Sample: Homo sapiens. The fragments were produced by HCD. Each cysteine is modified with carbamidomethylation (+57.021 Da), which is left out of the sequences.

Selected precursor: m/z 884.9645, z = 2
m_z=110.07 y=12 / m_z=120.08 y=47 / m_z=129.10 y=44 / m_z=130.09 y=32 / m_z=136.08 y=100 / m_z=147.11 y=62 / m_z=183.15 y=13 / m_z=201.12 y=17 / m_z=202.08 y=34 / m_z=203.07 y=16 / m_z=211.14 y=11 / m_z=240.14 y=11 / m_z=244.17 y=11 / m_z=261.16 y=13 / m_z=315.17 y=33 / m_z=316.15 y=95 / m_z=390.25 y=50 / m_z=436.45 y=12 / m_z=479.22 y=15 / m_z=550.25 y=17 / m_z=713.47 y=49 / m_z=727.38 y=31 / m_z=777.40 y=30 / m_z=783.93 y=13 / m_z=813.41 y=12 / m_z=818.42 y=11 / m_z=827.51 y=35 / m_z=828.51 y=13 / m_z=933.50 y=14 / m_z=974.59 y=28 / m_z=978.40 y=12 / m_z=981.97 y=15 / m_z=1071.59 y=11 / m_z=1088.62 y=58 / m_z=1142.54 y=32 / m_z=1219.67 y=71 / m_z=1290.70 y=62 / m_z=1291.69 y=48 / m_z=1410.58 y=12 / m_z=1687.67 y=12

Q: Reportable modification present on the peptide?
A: Nope.

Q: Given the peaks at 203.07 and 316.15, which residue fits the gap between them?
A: gap=113.08; residue=leucine or isoleucine (L/I); residue mass=113.08

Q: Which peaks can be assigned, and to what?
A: 147.11 y1 +K, 390.25 y3 +SR, 713.47 y6 +PII, 827.51 y7 +N, 974.59 y8 +F, 1088.62 y9 +N, 1219.67 y10 +M, 1290.70 y11 +A, 783.93 y13^2 +LY, 203.07 b2 +SD, 316.15 b3 +L, 479.22 b4 +Y, 550.25 b5 +A, 129.10 y1-H2O, 130.09 y1-NH3, 1071.59 y9-NH3, 183.15 int PI-CO, 201.12 int IS, 211.14 int PI, 120.08 F immonium, 136.08 Y immonium

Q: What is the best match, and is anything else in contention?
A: SDLYAMNFNPIISRK
Probability: 99%